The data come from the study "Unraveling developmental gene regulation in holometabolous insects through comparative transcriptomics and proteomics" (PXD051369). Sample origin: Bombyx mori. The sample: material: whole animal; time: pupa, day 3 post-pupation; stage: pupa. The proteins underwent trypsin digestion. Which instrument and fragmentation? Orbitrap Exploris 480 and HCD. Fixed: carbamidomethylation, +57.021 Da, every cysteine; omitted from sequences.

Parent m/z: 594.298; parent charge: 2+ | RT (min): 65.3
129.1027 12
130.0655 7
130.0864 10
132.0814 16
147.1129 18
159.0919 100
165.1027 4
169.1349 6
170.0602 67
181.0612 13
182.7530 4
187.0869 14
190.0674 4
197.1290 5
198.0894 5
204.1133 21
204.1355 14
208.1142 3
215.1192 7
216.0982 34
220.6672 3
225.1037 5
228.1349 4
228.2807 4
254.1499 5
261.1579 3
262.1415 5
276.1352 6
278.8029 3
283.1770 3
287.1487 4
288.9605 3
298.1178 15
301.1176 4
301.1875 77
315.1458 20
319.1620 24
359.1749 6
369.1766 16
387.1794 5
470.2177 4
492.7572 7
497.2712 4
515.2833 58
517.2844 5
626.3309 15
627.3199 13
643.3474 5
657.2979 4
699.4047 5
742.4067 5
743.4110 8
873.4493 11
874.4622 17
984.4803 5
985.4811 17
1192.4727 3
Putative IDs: {"WQMVQPVGDK": 0.99}
Formula: C53H82N14O15S
Matched intensity: 42%
Backbone bonds with an ion: 7 of 9
Order taken from the database: W1-Q2, P6-V7
Interpreted peaks: 147.1129 y1 | 262.1415 y2 | 319.1620 y3 | 515.2833 y5 | 643.3474 y6 | 742.4067 y7 | 873.4493 y8 | 315.1458 b2 | 129.1027 y1-H2O | 130.0864 y1-NH3 | 497.2712 y5-H2O | 984.4803 y9-NH3 | 298.1178 b2-NH3 | 287.1487 a2 | 254.1499 int PVG | 359.1749 int QMV | 369.1766 int PVGD | 159.0919 immonium W